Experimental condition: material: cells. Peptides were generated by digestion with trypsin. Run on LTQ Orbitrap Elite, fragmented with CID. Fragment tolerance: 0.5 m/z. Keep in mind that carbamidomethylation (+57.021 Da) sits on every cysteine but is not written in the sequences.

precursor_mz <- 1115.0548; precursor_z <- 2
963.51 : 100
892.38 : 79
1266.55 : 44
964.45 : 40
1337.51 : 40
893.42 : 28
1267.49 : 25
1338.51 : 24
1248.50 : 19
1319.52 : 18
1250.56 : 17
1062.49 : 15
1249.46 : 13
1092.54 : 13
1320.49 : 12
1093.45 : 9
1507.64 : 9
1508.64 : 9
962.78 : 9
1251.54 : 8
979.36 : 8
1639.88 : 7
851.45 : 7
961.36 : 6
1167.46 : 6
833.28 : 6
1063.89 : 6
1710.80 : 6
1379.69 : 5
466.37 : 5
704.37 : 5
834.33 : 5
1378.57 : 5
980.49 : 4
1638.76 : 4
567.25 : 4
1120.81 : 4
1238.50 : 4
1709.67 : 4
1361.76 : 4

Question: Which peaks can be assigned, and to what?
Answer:
466.37 y4
567.25 y5 +T
892.38 y8 +PDL
963.51 y9 +A
1062.49 y10 +V
1250.56 y12 +MG
1378.57 y13 +Q
1507.64 y14 +E
1638.76 y15 +M
1709.67 y16 +A
851.45 b8
979.36 b9 +Q
1167.46 b11 +MG
1266.55 b12 +V
1337.51 b13 +A
704.37 b7-18
833.28 b8-18
961.36 b9-18
1092.54 b10-18
1248.50 b12-18
1319.52 b13-18
1238.50 a12
893.42 y8 iso1
964.45 y9 iso1
980.49 b9 iso1
1093.45 b10-18 iso1
1251.54 y12 iso1
1267.49 b12 iso1
1338.51 b13 iso1
1508.64 y14 iso1

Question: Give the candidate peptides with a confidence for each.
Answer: TGTLFAMEQMGVAPDLTTFAK (confidence 0.99)

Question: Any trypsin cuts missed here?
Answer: No site was missed.